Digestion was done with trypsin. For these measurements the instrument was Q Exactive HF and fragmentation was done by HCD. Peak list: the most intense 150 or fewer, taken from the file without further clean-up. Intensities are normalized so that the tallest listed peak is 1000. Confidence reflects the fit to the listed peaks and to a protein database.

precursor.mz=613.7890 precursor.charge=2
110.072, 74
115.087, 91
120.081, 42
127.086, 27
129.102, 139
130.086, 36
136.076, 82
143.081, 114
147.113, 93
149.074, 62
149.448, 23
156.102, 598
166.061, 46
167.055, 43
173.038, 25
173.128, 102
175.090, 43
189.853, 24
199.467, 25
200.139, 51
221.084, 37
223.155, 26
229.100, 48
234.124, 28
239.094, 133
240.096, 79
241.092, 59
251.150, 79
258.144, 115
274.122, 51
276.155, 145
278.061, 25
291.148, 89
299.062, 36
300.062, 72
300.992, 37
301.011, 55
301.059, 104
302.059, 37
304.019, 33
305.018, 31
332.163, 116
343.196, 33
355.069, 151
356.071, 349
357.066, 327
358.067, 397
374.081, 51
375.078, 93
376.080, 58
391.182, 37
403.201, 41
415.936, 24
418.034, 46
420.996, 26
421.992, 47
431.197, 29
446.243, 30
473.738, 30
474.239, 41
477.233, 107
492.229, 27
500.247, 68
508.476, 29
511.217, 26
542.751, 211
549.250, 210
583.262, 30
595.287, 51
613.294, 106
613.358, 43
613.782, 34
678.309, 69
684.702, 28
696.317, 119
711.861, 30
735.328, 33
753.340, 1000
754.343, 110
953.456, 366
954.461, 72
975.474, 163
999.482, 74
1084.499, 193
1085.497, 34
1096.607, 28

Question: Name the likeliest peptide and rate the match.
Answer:
- AAMK[+72.0211]GFGTDEK (confidence 0.90)

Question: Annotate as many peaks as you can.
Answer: a2 (115.087); Imm-F (120.081); y1-H2O (129.102); y1-NH3 (130.086); b2 (143.081); y1 (147.113); y2-H2O (258.144); b3 (274.122); y2 (276.155); internal-MK[+72.0211] (332.163); y3 (391.182); internal-AMK[+72.0211] (403.201); a4 (446.243); b4 (474.239); y8²⁺ (477.233); y4 (492.229); y9²⁺ (542.751); y5 (549.250); y6-H2O (678.309); y6 (696.317); y7-H2O (735.328); y7 (753.340); y7 isotope (754.343); y8 (953.456); y8 isotope (954.461); y9 (1084.499); y9 isotope (1085.497)